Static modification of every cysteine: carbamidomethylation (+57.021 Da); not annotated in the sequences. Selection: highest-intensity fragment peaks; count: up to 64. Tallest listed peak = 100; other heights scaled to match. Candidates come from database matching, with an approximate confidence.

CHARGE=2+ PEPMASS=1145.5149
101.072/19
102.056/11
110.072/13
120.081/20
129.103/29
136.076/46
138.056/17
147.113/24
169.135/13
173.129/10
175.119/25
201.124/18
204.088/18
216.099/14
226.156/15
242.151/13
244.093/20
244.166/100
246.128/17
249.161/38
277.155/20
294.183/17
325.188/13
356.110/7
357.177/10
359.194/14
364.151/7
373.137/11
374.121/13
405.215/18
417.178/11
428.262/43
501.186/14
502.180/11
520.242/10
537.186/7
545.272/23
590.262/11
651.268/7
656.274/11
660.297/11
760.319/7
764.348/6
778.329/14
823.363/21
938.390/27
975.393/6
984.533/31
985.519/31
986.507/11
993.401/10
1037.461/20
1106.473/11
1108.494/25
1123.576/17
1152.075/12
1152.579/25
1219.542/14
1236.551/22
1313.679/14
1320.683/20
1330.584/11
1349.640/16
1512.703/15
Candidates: {"YLQDEEYIQAVDYDWDPK": 0.99}
Modified residues: none; Theoretical neutral mass: 2289.0114 Da; Precursor mass error: +1.7 ppm; Explained intensity: 56%; From protein: Low-density lipoprotein receptor-related protein 2 (LRP2, P98164); Protein positions: 4077-4094; Taxon: Homo sapiens; Measured neutral mass: 2289.015 Da; Order not shown by the fragments: Y1-L2
Identified fragments: y1 147.113 | y2 244.166 | y3 359.194 | y4 545.272 | y5 660.297 | y6 823.363 | y7 938.390 | y8 1037.461 | y9 1108.494 | y10 1236.551 | y11 1349.640 | y12 1512.703 | b2 277.155 | b3 405.215 | b4 520.242 | b6 778.329 | y1-H2O 129.103 | y2-H2O 226.156 | b6-H2O 760.319 | a2 249.161 | QD-CO internal 216.099 | LQ internal 242.151 | QD internal 244.093 | DEE-H2O internal 356.110 | LQD internal 357.177 | QDE internal 373.137 | DEE internal 374.121 | QDEE internal 502.180 | DEEY internal 537.186 | imm(Q) 101.072 | imm(E) 102.056 | imm(Y) 136.076

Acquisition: Taxonomy: Homo sapiens. Sample conditions: material: kidney tissue; method: LC-MS/MS, Q Exactive HF. The fragments were produced by HCD.